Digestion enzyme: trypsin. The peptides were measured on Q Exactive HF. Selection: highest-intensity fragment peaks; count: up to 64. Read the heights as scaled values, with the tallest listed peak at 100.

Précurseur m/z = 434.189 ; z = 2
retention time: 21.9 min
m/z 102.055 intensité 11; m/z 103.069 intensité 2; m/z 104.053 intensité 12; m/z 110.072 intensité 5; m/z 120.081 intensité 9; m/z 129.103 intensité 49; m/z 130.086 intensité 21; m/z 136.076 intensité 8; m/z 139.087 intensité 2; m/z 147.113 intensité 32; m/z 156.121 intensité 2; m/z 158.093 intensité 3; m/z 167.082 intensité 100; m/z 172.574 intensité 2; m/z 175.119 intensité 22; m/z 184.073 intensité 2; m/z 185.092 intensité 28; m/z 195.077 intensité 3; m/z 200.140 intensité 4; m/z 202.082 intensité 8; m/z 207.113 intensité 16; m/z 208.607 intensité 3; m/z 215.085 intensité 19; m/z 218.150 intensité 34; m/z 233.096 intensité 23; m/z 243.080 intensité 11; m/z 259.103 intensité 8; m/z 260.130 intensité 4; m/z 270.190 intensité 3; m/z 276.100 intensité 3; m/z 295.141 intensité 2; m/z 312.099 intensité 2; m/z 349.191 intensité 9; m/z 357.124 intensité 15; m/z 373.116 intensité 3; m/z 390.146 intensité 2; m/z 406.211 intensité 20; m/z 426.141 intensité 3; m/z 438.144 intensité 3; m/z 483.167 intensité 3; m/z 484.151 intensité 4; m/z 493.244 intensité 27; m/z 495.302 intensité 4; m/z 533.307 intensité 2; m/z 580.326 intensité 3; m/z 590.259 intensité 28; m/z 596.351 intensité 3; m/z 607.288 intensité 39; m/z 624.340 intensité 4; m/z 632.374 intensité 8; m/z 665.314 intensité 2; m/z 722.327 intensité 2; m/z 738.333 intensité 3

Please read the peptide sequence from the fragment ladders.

Precursor m/z 434.189 at 2+ works out to 866.363 Da neutral mass.

From the C-terminus, the y series, with water plus one proton (19.018) as its origin:
y1 147.113: +128.095 = K
y2 218.150: +71.037 = A
y3 349.191: +131.041 = M
y4 406.211: +57.020 = G
y5 493.244: +87.033 = S
y6 607.288: +114.044 = N
y7 738.333: +131.045 = M
MH+ exceeds the last y ion by 129.04, corresponding to E

Peptide matched to the spectrum: EMNSGMAK, computed mass 866.363 Da.

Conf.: very high, 99%
Peak annotations: 147.113 [y1], 218.150 [y2], 349.191 [y3], 406.211 [y4], 493.244 [y5], 607.288 [y6], 738.333 [y7], 129.103 [y1-H2O], 130.086 [y1-NH3], 200.140 [y2-H2O], 590.259 [y6-NH3], 295.141 [y6-H2O++], 243.080 [b2-H2O], 357.124 [b3-H2O], 102.055 [a1], 233.096 [a2], 184.073 [internal NS-H2O], 202.082 [internal NS], 259.103 [internal NSG], 276.100 [internal SGM], 390.146 [internal MNSG], 104.053 [immonium M]